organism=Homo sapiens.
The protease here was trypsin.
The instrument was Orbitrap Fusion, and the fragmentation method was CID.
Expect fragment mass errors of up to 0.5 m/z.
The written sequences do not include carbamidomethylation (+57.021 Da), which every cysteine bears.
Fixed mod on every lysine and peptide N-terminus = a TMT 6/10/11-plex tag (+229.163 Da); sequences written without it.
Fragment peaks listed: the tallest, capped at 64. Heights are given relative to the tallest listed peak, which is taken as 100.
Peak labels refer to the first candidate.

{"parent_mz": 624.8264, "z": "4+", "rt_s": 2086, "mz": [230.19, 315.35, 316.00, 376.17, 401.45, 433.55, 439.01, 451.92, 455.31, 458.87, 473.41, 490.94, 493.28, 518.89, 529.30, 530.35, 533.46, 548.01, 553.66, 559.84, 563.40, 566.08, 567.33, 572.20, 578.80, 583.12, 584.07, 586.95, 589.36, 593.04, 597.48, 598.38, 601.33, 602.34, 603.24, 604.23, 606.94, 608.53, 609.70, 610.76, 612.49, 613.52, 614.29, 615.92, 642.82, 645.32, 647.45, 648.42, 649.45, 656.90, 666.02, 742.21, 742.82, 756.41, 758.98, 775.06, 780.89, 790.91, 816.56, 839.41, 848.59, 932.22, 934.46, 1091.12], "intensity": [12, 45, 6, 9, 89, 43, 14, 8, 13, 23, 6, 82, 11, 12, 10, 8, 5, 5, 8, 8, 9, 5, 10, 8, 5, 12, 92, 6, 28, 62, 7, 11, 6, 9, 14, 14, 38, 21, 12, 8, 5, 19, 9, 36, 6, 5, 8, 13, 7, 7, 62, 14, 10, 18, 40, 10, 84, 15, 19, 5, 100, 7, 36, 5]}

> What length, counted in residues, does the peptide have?
16 residues.

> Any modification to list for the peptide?
No modification to report.

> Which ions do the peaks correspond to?
* 315.35 = y3^2
* 401.45 = y5^2
* 433.55 = b3^2
* 458.87 = y6^2
* 490.94 = b4^2
* 583.12 = y14^3
* 584.07 = b6^2
* 612.49 = y3-NH3
* 613.52 = y9-H2O^2
* 656.90 = y10-H2O^2
* 666.02 = y10^2
* 758.98 = y12^2
* 775.06 = b15^3
* 790.91 = b10^2
* 816.56 = y13^2
* 839.41 = b11-H2O^2
* 848.59 = b11^2
* 934.46 = b13^2

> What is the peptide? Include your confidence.
1. YKDDADSPTEDGDKPR (confidence 0.99)

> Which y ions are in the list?
y3, y5, y6, y10, y12, y13 and y14.

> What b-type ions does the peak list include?
b3, b4, b6, b10, b11, b13 and b15.

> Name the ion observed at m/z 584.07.
The peak at m/z 584.07 is assigned to b6^2, which represents the first 6 residues (YKDDAD), charge 2+.

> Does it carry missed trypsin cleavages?
1 altogether: after K2.